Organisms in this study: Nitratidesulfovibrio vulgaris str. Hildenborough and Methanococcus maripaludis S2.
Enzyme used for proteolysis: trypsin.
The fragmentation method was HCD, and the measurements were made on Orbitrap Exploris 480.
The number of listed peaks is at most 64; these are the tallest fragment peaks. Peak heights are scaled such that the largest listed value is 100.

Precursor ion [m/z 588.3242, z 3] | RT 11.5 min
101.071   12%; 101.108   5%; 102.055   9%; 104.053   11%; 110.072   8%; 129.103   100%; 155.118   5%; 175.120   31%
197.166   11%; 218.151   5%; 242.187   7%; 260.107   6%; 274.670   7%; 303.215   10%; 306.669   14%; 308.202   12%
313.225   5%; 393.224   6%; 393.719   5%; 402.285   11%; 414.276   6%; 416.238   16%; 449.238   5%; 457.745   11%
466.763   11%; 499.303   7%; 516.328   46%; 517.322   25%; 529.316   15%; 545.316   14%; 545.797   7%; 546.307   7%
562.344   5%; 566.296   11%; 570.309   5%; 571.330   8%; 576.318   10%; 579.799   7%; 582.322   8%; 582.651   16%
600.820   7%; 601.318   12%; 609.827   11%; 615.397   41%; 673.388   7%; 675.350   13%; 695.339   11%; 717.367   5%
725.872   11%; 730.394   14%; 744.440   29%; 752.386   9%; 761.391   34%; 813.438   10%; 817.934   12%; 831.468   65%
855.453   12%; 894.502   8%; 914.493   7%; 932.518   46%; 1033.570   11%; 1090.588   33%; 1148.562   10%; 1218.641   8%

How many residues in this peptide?
Its length is 16 residues.

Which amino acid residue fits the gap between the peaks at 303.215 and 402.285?
The spacing comes out at 99.070. That corresponds to valine (V), residue mass 99.068.

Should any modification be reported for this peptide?
None.

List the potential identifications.
KIATMQGTTSEVNVKR (99%)

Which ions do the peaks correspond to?
175.120 = y1 | 303.215 = y2 | 402.285 = y3 | 516.328 = y4 | 615.397 = y5 | 308.202 = y5 2+ | 744.440 = y6 | 831.468 = y7 | 416.238 = y7 2+ | 932.518 = y8 | 466.763 = y8 2+ | 1033.570 = y9 | 1090.588 = y10 | 545.797 = y10 2+ | 1218.641 = y11 | 609.827 = y11 2+ | 675.350 = y12 2+ | 725.872 = y13 2+ | 761.391 = y14 2+ | 817.934 = y15 2+ | 242.187 = b2 | 313.225 = b3 | 414.276 = b4 | 545.316 = b5 | 730.394 = b7 | 1148.562 = b11 | 499.303 = y4-NH3 | 600.820 = y11-H2O 2+ | 601.318 = y11-NH3 2+ | 717.367 = y13-NH3 2+ | 752.386 = y14-H2O 2+ | 813.438 = b8-H2O | 457.745 = b9-H2O 2+ | 101.108 = a1 | 517.322 = a5 | 582.322 = p-H2O 3+ | 582.651 = p-NH3 3+ | 260.107 = internal MQ | 101.071 = imm(Q) | 102.055 = imm(E) | 104.053 = imm(M)